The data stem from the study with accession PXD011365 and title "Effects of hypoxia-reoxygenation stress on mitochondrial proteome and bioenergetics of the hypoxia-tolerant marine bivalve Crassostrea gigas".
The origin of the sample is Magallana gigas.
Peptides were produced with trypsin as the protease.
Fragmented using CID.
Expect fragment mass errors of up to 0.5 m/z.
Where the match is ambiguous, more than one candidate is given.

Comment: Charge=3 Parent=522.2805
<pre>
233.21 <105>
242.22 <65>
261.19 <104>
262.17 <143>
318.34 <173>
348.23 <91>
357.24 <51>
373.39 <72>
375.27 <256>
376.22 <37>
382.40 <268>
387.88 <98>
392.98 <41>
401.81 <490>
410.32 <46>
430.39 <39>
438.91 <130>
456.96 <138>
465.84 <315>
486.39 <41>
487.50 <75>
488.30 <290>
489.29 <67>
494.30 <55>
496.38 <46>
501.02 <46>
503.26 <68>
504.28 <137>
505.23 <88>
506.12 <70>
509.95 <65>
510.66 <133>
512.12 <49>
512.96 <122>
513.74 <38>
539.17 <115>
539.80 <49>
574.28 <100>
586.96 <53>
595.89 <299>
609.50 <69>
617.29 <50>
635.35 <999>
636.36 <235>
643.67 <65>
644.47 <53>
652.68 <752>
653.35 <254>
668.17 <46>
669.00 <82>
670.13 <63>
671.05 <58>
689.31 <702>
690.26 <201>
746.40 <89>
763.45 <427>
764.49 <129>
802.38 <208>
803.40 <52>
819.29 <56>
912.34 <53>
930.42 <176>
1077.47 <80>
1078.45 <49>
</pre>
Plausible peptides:
* FISPEDLQFLLDK	0.99
Modifications: none
Molecular formula: C74H113N15O22
Calculated monoisotopic mass: 1563.8185 Da
Intensity explained: 77%
Bond coverage: 9 of 12
Observed mass: 1563.820 Da
Order taken from the database: F1-I2, P4-E5, D12-K13
Peak assignments: 233.21 a2; 261.19 b2; 262.17 y2; 318.34 y5²⁺; 348.23 b3; 357.24 y3-H2O; 375.27 y3; 376.22 y3+i; 382.40 y6²⁺; 401.81 b7²⁺; 438.91 y7²⁺; 456.96 b8-H2O²⁺; 465.84 b8²⁺; 488.30 y4; 489.29 y4+i; 496.38 y8²⁺; 539.17 b9²⁺; 574.28 b5; 595.89 b10²⁺; 609.50 y10²⁺; 617.29 y5-H2O; 635.35 y5; 636.36 y5+i; 652.68 b11²⁺ or y11²⁺; 689.31 b6; 690.26 b6+i; 746.40 y6-NH3; 763.45 y6; 764.49 y6+i; 802.38 b7; 803.40 b7+i; 930.42 b8; 1077.47 b9; 1078.45 b9+i